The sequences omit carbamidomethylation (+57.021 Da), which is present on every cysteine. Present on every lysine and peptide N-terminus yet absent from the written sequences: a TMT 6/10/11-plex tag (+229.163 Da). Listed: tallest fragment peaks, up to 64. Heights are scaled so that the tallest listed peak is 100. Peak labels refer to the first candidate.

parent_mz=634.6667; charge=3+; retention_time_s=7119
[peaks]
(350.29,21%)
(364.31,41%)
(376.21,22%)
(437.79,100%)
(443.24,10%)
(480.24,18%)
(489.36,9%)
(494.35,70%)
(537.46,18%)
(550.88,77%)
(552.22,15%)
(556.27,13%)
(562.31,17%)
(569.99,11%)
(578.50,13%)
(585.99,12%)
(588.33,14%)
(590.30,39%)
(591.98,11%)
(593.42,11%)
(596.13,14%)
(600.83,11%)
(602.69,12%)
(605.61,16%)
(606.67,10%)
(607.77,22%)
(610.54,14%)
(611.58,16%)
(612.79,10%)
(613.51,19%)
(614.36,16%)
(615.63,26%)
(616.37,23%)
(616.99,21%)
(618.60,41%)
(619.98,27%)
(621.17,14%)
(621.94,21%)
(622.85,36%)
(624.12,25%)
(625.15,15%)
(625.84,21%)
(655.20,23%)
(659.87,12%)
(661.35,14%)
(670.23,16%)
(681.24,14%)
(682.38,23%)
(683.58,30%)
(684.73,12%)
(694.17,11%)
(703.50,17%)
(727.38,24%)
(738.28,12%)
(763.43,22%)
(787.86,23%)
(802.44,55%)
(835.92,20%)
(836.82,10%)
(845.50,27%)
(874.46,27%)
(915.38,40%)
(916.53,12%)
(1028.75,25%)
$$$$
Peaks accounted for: 655.20 = y6, 802.44 = y7 +F, 915.38 = y8 +L, 588.33 = y10^2+ +FI, 443.24 = b2 +VN, 590.30 = b3 +F, 727.38 = b4 +H, 364.31 = b4^2+, 874.46 = b5 +F, 437.79 = b5^2+, 494.35 = b6^2+ +I, 550.88 = b7^2+ +L, 738.28 = b10^2+ +FNN, 845.50 = b12^2+ +VD, 562.31 = a3, 787.86 = b11^2+ or y13^2+, 916.53 = y8 isotope
Plausible peptides:
1. VNFHFILFNNVDGH (99%)
Elemental formula: C87[13C]4H129N22[15N]O22; Calculated monoisotopic mass: 1900.9787 Da; Error: -0.2 ppm; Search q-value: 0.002; Peptide ends: one end was not made by the enzyme; Stretches of unproven order: V1-N2, V11-D12, G13-H14

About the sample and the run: Sample species: Homo sapiens. Cell lysates digested, acetyl-lysine peptides enriched with an antibody, TMT-10plex labelled with a pooled bridge channel, analysed by LC-MS/MS on an Orbitrap Fusion. Proteins were cut into peptides with trypsin. Precursors were fragmented using CID; instrument: Orbitrap Fusion. Fragment masses are of low resolution, good to about 0.5 m/z.